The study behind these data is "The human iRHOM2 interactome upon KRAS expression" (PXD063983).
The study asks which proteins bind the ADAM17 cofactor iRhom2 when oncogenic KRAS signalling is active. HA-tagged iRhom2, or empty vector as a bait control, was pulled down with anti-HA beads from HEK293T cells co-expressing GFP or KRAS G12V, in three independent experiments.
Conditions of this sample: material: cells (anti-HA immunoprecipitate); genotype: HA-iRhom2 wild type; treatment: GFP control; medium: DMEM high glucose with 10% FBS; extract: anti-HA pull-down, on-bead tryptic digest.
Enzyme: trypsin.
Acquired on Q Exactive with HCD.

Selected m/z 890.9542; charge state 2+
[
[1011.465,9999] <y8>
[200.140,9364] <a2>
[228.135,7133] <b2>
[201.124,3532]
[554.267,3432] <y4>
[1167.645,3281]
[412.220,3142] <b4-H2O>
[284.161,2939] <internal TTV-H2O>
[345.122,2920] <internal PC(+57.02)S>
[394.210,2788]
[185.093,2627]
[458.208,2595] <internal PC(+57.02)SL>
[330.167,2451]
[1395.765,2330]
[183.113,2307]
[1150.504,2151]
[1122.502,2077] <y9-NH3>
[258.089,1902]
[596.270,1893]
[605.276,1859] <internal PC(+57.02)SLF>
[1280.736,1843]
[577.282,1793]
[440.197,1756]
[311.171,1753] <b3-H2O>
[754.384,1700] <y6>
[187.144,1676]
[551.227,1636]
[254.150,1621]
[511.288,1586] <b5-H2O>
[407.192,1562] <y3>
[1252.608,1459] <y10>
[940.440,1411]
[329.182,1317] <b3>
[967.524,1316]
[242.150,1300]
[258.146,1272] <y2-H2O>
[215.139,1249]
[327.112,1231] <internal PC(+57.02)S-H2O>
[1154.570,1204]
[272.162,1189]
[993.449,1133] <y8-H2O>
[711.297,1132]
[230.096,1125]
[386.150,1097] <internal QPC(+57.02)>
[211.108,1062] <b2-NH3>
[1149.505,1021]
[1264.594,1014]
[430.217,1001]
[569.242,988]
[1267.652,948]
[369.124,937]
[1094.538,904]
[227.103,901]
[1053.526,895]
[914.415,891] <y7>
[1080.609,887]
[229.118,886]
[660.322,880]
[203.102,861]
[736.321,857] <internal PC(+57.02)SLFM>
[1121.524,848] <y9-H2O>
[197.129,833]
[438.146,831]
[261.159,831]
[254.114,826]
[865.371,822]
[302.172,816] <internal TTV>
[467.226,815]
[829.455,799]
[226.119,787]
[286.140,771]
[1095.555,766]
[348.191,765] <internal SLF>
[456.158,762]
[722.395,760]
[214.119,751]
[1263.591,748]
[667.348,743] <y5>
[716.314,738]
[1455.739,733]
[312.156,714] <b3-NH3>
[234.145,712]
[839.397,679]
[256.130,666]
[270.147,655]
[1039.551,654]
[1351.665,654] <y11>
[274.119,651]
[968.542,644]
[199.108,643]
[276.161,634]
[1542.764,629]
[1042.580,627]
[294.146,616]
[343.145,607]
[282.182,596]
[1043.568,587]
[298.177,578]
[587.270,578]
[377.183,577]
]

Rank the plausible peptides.
NITTVLQPC(+57.02)SLFMEK (99%)

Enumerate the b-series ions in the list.
b2 and b3.